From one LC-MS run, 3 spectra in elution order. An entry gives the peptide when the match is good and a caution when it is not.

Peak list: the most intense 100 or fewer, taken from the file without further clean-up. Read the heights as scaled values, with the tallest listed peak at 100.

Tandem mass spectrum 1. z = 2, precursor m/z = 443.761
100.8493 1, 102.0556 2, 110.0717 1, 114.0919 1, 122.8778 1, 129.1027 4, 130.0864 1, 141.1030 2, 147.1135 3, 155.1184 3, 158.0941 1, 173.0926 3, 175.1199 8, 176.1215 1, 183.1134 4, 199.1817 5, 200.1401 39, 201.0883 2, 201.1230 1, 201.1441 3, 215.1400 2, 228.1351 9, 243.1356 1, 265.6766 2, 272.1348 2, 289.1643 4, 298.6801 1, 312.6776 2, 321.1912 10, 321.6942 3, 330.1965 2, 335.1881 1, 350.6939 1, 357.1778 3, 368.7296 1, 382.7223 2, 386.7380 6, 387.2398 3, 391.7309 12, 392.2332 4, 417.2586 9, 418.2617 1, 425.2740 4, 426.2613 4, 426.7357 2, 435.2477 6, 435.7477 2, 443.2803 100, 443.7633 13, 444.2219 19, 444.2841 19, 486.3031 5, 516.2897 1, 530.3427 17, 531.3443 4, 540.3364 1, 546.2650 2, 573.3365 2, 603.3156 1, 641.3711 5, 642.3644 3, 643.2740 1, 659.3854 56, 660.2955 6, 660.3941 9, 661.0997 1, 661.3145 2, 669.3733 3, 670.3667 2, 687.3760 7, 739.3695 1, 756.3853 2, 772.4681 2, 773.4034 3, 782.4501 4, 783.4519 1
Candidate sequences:
1) NIEIKNR 0.90
Bonds covered: 6 of 6 | Residues the ladder does not order: none
Fragment matches: immonium E at 102.06; y1-NH3 at 158.09; y1 at 175.12; y1+i at 176.12; a2 at 200.14; a2+i at 201.14; int. IE-CO at 215.14; b2 at 228.14; int. IE at 243.14; y4²⁺ at 265.68; y2-NH3 at 272.13; y2 at 289.16; y5-H2O²⁺ at 321.19; y5-H2O²⁺+i at 321.69; y5²⁺ at 330.20; b3 at 357.18; y6²⁺ at 386.74; y6²⁺+i at 387.24; y3 at 417.26; y3+i at 418.26; p-NH3²⁺ at 435.25; p-NH3²⁺+i at 435.75; p²⁺ at 443.76; y4 at 530.34; y4+i at 531.34; y5-H2O at 641.37; y5-NH3 at 642.36; y5 at 659.39; y5+i at 660.39; y6 at 772.47

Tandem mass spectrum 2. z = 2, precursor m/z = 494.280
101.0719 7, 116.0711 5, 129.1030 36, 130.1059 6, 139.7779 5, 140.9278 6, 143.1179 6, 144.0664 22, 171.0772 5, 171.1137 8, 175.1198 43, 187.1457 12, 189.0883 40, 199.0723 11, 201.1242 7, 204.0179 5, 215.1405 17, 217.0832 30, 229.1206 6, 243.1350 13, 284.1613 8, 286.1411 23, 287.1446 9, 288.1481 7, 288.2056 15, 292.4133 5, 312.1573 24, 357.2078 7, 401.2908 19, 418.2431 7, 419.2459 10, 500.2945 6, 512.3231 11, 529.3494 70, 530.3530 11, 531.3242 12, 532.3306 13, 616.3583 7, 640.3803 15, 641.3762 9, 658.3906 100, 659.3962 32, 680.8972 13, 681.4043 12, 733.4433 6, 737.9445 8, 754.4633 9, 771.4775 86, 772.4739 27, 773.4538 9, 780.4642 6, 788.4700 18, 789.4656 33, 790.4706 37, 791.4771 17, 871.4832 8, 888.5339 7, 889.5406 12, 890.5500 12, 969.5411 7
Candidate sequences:
1) DTLEQLIR 0.98
Bonds covered: 6 of 7 | Residues the ladder does not order: D1-T2
Fragment matches: immonium Q at 101.07; y1 at 175.12; int. TL-CO at 187.15; a2 at 189.09; b2-H2O at 199.07; int. TL at 215.14; b2 at 217.08; int. LE at 243.14; y2 at 288.21; b3-H2O at 312.16; y3 at 401.29; y4-NH3 at 512.32; y4 at 529.35; y4+i at 530.35; y5-H2O at 640.38; y5 at 658.39; y5+i at 659.40; y6 at 771.48; y6+i at 772.47

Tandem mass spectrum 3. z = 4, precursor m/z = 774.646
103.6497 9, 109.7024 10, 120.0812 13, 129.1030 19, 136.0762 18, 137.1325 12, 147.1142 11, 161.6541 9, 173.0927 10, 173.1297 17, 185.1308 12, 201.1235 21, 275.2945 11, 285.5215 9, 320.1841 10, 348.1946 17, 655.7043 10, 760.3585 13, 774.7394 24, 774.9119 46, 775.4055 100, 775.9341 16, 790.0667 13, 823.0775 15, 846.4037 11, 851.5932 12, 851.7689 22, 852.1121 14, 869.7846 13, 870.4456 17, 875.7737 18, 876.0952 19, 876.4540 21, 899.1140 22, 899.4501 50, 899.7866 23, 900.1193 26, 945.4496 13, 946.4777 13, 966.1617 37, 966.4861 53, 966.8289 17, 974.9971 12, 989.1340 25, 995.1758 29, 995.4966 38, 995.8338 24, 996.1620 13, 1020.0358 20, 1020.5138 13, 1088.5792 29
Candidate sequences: no confident match

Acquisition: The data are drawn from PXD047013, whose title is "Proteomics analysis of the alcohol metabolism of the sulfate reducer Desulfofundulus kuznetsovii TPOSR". Origin (species): Desulfofundulus sp. TPOSR. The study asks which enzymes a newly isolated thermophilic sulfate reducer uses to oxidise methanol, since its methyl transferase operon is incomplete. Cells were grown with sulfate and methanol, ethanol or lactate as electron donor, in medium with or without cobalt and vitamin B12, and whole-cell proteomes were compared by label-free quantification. Recorded for this sample: strain: TPOSR (DSM 110707); genome: GCF_011393055.1; material: cells; treatment: lactate (20 mM) as electron donor; time: mid-exponential phase. Digestion was done with trypsin. How were the spectra acquired? On Orbitrap Exploris 480, using HCD.